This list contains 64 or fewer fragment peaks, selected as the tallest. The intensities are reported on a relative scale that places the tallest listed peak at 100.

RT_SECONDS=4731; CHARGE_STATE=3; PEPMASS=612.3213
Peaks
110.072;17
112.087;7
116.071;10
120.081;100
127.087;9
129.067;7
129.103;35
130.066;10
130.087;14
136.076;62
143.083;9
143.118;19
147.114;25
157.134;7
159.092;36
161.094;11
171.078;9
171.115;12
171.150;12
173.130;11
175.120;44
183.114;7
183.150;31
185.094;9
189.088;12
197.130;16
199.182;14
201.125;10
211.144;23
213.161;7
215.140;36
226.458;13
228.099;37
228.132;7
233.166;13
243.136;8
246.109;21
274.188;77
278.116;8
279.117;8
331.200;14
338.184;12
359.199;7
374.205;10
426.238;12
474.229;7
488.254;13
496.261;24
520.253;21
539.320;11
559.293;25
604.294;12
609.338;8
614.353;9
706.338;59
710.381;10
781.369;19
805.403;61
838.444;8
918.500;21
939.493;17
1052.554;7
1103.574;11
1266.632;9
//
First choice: STGLPLYNAIVWMDVR
Confidence: 99%
Formula: C84H131N21O23S
Mass error: -1.5 ppm
Intensity explained: 54%
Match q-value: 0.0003
Observed mass: 1833.942 Da
Order not fixed by the main ion series: S1-T2, P5-L6, N8-A9, M13-D14
Fragment annotation: y2+ at 274.188, immonium Y at 136.076, y6+ at 805.403, y5+ at 706.338, y1+ at 175.120, b3-H2O+ at 228.099, immonium W at 159.092, int LP-CO at 183.150, int PLYNA at 559.293, int LP at 211.144, b3+ at 246.109, y4+ at 520.253, y7+ at 918.500, int GL-CO at 143.118, a4+ at 331.200, int PLYN at 488.254, int GL at 171.115, b2+ at 189.088, a2+ at 161.094, y9+ at 1103.574, b2-H2O+ at 171.078, y10+ at 1266.632, int YN at 278.116, int IV at 213.161, immonium R-NH3 at 112.087, b4+ at 359.199
Likely also present: EIPSLQLITQTLSYAR [z=3] - b2+ at 243.136, y5+ at 609.338, y6+ at 710.381, y7+ at 838.444, y8+ at 939.493

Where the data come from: The protease used was trypsin. Fragmentation was carried out by HCD.